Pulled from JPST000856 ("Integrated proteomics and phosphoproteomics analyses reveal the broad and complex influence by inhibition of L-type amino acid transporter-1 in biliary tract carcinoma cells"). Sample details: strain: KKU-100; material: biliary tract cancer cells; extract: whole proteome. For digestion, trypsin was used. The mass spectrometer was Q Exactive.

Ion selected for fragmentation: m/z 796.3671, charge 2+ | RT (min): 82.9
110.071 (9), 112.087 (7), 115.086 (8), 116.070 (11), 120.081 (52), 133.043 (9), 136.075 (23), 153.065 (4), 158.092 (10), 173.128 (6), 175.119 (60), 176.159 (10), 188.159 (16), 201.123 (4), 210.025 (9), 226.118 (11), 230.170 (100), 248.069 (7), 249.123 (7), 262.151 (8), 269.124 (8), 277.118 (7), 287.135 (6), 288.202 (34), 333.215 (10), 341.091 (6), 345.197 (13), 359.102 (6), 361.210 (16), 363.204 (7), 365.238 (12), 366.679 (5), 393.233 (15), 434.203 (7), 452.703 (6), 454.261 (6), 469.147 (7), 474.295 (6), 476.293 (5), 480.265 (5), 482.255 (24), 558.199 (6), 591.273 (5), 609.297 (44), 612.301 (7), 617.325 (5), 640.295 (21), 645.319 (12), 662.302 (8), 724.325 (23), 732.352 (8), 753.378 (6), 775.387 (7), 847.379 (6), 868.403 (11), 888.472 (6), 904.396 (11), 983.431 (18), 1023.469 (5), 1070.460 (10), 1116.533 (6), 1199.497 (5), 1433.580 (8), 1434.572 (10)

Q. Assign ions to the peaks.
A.
- 175.12: y1 +R
- 609.30: y5
- 724.33: y6 +D
- 1199.50: y10
- 393.23: b1 +[+229.1629]-Y
- 480.27: b2 +S
- 640.30: b3 +C[+57.0215]
- 753.38: b4 +I
- 868.40: b5 +D
- 983.43: b6 +D
- 1070.46: b7 +S
- 158.09: y1-NH3
- 287.14: y2-NH3
- 434.20: y3-NH3
- 365.24: a1
- 612.30: a3
- 248.07: internal-SC[+57.0215]
- 249.12: internal-FE-CO
- 277.12: internal-FE
- 112.09: imm(R-NH3)
- 120.08: imm(F)
- 133.04: imm(C(cam))
- 136.08: imm(Y)
- 230.17: whole tag

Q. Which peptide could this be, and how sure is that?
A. [+229.1629]-YSC[+57.0215]IDDSAFER, 99%

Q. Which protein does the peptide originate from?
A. mRNA (2'-O-methyladenosine-N(6)-)-methyltransferase (PCIF1, Q9H4Z3), residues 453 to 463.